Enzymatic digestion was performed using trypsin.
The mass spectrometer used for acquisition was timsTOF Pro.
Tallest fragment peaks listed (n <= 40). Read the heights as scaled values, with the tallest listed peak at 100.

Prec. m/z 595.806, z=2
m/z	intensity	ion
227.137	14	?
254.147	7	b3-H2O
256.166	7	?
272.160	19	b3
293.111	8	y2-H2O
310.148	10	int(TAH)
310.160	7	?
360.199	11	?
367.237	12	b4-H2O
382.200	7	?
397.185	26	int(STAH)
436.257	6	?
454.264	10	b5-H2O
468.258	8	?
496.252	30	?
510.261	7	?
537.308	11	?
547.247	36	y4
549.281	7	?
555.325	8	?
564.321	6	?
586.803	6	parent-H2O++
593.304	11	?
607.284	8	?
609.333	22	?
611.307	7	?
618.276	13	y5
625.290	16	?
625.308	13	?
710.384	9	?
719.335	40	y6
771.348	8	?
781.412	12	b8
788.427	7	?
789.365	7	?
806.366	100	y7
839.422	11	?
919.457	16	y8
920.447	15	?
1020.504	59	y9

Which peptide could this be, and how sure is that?
GITISTAHVEY [0.99]

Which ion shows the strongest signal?
The peak at m/z 806.366 comes from y7, that is, the last 7 residues (STAHVEY), charge 1+.

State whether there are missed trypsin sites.
Zero missed sites.

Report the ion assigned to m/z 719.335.
The identity of the m/z 719.335 peak is y6: the last 6 residues (TAHVEY), charge 1+.